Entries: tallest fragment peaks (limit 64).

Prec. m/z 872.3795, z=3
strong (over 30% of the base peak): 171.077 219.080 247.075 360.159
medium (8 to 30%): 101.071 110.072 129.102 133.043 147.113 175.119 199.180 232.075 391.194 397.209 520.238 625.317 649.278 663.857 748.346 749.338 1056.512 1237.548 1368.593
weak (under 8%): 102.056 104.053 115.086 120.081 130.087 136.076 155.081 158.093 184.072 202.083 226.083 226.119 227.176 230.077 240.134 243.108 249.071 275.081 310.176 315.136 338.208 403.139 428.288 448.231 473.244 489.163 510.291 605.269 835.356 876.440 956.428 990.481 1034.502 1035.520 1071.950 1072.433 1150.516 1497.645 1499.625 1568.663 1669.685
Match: DMLIAC[Carbamidomethyl]NQTAEMSC[Carbamidomethyl]NKVEESER
Confidence in the match: 99%
Modified residues: carbamidomethylation on C6 and carbamidomethylation on C14
Chemical formula: C102H171N31O41S4
Matched intensity: 65%
Taxon: Homo sapiens
Neutral mass: 2614.117 Da
Residues whose order the peaks leave open: D1-M2, A5-C6, N7-Q8, S20-E21
Peak identities: 101.071 (imm Q); 102.056 (imm E); 104.053 (imm M); 133.043 (imm C(cam)); 158.093 (y1-NH3); 175.119 (y1); 199.180 (int(LI-CO)); 219.080 (a2); 227.176 (int(LI)); 232.075 (int(AC[Carbamidomethyl])); 243.108 (int(NQ)); 247.075 (b2); 275.081 (int(C[Carbamidomethyl]N)); 360.159 (b3); 391.194 (y3); 403.139 (int(C[Carbamidomethyl]NQ)); 473.244 (b4); 520.238 (y4); 649.278 (y5); 748.346 (y6); 835.356 (y14++); 876.440 (y7); 956.428 (y16++); 990.481 (y8); 1071.950 (y18++); 1150.516 (y9); 1237.548 (y10); 1368.593 (y11); 1497.645 (y12); 1568.663 (y13)

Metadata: Source species: Homo sapiens. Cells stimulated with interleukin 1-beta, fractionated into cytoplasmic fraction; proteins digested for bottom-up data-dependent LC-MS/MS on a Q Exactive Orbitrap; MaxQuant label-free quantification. Sample conditions: strain: HUVEC (primary human umbilical vein endothelial cells); material: endothelial cells; treatment: interleukin 1-beta; extract: cytoplasmic fraction; method: Q Exactive, data-dependent acquisition, label-free. Digestion enzyme: trypsin. The technique used to fragment the peptides was HCD.